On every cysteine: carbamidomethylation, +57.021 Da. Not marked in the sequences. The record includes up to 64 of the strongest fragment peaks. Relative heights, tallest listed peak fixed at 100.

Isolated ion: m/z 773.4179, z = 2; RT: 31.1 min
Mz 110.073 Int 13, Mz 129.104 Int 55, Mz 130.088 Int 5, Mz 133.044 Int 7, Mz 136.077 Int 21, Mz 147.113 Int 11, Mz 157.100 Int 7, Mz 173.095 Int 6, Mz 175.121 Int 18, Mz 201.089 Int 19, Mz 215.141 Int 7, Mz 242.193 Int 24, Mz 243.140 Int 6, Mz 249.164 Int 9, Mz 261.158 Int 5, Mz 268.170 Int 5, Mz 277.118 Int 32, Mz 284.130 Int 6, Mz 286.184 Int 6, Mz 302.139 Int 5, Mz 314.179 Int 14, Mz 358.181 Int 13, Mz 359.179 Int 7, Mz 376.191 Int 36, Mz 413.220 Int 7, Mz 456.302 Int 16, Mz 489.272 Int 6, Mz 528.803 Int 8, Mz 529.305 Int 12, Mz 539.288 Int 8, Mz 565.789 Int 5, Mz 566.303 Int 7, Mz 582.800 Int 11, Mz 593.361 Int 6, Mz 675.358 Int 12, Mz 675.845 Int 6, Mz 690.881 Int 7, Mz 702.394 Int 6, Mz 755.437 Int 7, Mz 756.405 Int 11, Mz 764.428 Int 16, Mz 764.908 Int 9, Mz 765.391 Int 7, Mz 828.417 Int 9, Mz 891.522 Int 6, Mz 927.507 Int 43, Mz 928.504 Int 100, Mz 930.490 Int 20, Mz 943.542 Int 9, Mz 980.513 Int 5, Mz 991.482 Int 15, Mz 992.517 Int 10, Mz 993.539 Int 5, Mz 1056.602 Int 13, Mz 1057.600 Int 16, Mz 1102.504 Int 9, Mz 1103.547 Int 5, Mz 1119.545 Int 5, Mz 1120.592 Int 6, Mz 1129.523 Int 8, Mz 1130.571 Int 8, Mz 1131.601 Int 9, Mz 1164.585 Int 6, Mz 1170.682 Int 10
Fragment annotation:
- y1, 147.113
- y2, 261.158
- y11²⁺, 675.358
- b9, 993.539
- y1-H2O, 129.104
- y1-NH3, 130.088
- parent-NH3²⁺, 764.908
- Imm-H, 110.073
- Imm-Y, 136.077
Proposed peptide: VPHNYGLVLYENK (tentative)

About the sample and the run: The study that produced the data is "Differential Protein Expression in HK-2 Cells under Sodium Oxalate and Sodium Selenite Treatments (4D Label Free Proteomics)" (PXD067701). The material is from Homo sapiens. Conditions of this sample: strain: HK-2; material: cells; treatment: sodium oxalate. The proteins had been digested by trypsin. The peptide ions were fragmented by HCD; the mass spectrometer was Q Exactive.